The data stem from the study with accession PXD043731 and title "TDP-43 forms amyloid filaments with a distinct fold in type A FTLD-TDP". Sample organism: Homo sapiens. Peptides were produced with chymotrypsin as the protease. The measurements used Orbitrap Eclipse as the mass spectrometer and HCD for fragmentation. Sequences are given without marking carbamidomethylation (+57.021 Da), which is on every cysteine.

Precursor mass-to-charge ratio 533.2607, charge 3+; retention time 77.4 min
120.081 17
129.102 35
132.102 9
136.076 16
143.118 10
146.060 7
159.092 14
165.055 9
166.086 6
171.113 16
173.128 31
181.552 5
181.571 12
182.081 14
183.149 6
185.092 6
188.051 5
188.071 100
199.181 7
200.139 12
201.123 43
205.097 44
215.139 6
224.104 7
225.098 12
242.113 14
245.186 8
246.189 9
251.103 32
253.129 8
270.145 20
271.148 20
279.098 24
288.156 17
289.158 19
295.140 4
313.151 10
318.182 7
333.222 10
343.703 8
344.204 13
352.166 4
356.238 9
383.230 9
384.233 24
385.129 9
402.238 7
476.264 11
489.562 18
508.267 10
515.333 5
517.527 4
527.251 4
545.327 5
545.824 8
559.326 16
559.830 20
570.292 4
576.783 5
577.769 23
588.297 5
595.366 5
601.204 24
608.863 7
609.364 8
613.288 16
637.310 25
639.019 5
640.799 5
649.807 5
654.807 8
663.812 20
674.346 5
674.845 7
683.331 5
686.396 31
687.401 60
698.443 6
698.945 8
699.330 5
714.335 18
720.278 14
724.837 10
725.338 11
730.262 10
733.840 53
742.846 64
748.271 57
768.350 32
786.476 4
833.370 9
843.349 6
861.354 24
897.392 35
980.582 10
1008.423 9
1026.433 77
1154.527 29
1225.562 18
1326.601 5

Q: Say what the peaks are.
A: 205.10 -> y1 +W; 352.17 -> y2 +F; 508.27 -> y3 +R; 637.31 -> y4 +E; 768.35 -> y5 +M; 897.39 -> y6 +E; 1026.43 -> y7 +E; 1154.53 -> y8 +K; 577.77 -> y8 2+; 1225.56 -> y9 +A; 613.29 -> y9 2+; 663.81 -> y10 2+ +T; 714.34 -> y11 2+ +T; 742.85 -> y12 2+ +G; 171.11 -> b2 +LG; 1008.42 -> y7-H2O; 654.81 -> y10-H2O 2+; 733.84 -> y12-H2O 2+; 143.12 -> a2; 120.08 -> immonium F; 159.09 -> immonium W

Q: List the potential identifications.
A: LGTTAKEEMERFW (confident, 99%)

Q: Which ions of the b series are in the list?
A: b2.

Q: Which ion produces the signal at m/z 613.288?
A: The peak at m/z 613.288 is y9 2+: the last 9 residues (AKEEMERFW), charge 2+.

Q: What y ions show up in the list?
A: y1, y2, y3, y4, y5, y6, y7, y8, y9, y10, y11 and y12.

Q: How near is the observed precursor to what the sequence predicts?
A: The deviation from the calculated m/z of 533.2608 is -0.2 ppm.